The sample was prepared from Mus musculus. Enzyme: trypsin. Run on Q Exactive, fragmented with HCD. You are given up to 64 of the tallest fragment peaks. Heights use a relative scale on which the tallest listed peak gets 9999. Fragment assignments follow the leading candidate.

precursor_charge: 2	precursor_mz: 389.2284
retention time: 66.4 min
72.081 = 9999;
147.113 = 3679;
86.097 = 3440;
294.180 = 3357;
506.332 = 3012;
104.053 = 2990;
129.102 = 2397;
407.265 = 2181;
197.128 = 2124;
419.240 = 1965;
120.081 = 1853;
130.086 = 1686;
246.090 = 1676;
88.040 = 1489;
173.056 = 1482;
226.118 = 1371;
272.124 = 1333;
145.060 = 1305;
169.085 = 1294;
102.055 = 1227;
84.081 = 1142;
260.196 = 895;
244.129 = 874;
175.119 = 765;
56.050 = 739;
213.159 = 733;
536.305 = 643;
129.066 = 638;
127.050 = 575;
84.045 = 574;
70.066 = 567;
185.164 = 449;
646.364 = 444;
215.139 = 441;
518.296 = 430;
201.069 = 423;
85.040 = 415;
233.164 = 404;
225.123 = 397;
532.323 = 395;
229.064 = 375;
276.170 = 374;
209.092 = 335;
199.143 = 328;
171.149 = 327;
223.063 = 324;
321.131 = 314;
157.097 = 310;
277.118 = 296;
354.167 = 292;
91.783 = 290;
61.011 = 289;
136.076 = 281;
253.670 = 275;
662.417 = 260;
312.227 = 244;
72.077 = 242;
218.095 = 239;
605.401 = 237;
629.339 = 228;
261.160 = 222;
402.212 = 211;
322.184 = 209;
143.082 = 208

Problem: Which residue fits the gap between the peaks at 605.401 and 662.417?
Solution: The gap amounts to 57.016; the matching residue is glycine (G) at residue mass 57.021.

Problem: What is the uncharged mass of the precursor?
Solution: Take the m/z, subtract 1.00728, multiply what remains by 2, and you get 776.442 Da.

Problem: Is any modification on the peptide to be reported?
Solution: No, none.

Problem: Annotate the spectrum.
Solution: 147.113 y1; 294.180 y2; 407.265 y3; 506.332 y4; 253.670 y4++; 605.401 y5; 662.417 y6; 173.056 b2; 272.124 b3; 129.102 y1-H2O; 130.086 y1-NH3; 276.170 y2-H2O; 88.040 a1; 145.060 a2; 244.129 a3; 157.097 internal-GV; 171.149 internal-VV-CO; 185.164 internal-VL-CO; 199.143 internal-VV; 213.159 internal-VL; 233.164 internal-LF-CO; 261.160 internal-LF; 312.227 internal-VVL; 72.081 imm. V; 84.081 imm. K-NH3; 86.097 imm. L/I; 120.081 imm. F

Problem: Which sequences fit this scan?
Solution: DGVVLFK [firm, 99%]

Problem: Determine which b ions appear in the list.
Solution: b2 and b3.

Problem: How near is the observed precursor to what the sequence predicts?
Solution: From the calculated m/z, 389.2289, an error of -1.3 ppm follows.

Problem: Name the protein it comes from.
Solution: Protein disulfide-isomerase (P4hb, P09103), residues 203 to 209.

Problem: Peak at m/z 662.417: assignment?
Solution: mz=662.417; ion=y6; description=the last 6 residues (GVVLFK), charge 1+